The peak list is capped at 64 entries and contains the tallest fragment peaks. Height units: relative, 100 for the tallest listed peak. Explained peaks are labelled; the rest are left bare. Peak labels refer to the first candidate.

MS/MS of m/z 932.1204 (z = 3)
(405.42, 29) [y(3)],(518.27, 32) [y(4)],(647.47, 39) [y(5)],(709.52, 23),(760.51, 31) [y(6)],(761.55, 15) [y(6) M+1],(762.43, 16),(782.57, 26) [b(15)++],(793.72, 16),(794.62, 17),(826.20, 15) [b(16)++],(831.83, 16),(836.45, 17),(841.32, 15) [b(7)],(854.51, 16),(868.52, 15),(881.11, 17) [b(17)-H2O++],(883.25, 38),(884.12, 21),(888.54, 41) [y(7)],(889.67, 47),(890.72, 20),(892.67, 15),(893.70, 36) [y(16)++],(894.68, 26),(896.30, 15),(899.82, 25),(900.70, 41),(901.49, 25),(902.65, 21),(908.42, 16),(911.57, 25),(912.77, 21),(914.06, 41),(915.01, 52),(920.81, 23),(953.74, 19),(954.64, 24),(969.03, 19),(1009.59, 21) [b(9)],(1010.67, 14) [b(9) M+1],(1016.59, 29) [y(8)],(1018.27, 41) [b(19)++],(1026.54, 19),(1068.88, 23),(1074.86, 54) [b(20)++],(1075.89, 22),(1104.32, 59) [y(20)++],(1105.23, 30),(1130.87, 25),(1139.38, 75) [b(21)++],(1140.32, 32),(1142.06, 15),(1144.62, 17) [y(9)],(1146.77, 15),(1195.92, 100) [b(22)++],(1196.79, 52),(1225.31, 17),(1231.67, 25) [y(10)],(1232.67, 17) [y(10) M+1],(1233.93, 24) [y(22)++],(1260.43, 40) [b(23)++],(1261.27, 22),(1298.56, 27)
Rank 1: AQEMQPRPAPEAAGESQQQLEIETR (99%)
Calculated monoisotopic mass: 2793.3352 Da | Backbone bonds with an ion: 13 of 24 | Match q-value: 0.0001 | Species: Rattus norvegicus

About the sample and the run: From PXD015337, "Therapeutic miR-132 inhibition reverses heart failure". The sample was sourced from Rattus norvegicus. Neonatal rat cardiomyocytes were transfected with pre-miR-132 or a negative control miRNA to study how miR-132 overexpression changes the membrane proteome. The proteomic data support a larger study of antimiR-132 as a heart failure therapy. Sample details: material: neonatal rat cardiomyocytes, membrane protein fraction. Protease used: trypsin. Tandem mass spectra were obtained on Orbitrap Fusion Lumos. MS2 resolution: low (0.5 m/z tolerance).